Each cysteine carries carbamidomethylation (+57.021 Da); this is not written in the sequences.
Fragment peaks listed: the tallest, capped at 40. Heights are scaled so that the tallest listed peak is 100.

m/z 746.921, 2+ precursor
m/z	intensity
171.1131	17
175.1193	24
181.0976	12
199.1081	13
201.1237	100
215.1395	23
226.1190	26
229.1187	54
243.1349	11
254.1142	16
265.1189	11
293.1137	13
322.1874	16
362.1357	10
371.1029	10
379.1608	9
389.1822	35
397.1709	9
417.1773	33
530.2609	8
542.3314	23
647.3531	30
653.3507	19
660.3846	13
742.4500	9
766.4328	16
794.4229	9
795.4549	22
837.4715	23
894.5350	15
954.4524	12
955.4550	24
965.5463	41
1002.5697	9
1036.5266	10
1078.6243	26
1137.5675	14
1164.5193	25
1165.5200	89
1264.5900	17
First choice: ESPTLAVTASYILK
Match confidence: 60%
Close rivals: something unlisted (40%)
Annotated peaks:
| m/z | ion |
|---|---|
| 795.4549 | y7 |
| 894.5350 | y8 |
| 397.1709 | b4-H2O |

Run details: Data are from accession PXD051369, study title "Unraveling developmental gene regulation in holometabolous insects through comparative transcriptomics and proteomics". Material from Bombyx mori was analysed. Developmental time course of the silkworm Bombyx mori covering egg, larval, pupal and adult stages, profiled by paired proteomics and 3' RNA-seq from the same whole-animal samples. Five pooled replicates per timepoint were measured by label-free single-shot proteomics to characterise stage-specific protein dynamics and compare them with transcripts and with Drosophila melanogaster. The sample: material: whole animal; time: egg, freshly laid (white); stage: egg. Cleaved with trypsin. Setup: Orbitrap Exploris 480, HCD.